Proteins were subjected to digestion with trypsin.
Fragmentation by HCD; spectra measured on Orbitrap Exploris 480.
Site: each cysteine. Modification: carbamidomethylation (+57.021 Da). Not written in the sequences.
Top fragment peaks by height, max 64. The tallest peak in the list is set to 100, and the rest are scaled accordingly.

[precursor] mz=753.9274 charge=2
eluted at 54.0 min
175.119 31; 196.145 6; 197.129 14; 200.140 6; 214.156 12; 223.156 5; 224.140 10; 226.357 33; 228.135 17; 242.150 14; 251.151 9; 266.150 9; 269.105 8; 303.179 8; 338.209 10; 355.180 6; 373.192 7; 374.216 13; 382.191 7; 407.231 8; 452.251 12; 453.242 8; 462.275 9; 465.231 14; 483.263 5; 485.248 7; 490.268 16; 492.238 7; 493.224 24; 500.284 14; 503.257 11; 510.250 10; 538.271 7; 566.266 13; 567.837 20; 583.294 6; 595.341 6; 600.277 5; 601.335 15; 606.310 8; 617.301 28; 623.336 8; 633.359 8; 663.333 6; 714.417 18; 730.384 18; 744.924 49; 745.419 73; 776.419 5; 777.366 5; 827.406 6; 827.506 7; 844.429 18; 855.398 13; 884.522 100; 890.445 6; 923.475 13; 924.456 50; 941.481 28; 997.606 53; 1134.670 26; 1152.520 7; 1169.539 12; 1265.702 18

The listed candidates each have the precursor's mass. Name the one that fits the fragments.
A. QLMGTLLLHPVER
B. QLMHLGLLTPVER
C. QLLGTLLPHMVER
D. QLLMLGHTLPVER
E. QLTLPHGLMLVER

B: QLMHLGLLTPVER. How many b and y ions does each candidate match? 8 for A, 15 for B, 4 for C, 6 for D and 5 for E.

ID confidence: confident
Marked peaks: y1 175.119, int. PV 197.129, a2 214.156, int. HL-CO 223.156, b2-H2O 224.140, b2 242.150, int. HL 251.151, int. MH 269.105, b3-H2O 355.180, b3 373.192, int. LMH 382.191, b4-H2O 492.238, b4-NH3 493.224, y4 500.284, b4 510.250, y10 2+ 567.837, a5 595.341, y5 601.335, b5-NH3 606.310, b5 623.336, y11 2+ 633.359, b6-NH3 663.333, y6 714.417, precursor-H2O 2+ 744.924, precursor-NH3 2+ 745.419, b7-NH3 776.419, y7 827.506, y8 884.522, y9 997.606, y10 1134.670, y11 1265.702